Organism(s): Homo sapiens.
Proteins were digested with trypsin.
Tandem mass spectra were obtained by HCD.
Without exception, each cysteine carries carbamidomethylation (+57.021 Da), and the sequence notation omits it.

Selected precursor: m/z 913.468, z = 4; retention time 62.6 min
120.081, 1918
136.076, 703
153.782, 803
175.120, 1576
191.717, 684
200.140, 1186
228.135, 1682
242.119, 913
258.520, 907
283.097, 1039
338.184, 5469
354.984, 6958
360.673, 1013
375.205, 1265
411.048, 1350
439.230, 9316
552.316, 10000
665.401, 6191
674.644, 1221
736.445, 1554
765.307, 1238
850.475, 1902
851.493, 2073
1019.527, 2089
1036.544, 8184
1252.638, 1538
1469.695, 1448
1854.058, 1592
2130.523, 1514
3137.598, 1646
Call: NLFIAESRPLDSRFPLEGASDADIGENALLTYR
Match confidence: strong
Mods: none
Monoisotopic mass: 3649.8376 Da
Share of listed intensity explained: 67%
Bond coverage: 10 of 32
Measured neutral mass: 3649.843 Da
Peak annotations: 120.081 = immonium F, 136.076 = immonium Y, 175.120 = y(1)+, 200.140 = a(2)+, 228.135 = b(2)+, 338.184 = y(2)+, 375.205 = b(3)+, 439.230 = y(3)+, 552.316 = y(4)+, 665.401 = y(5)+, 736.445 = y(6)+, 850.475 = y(7)+, 1019.527 = y(9)-NH3+, 1036.544 = y(9)+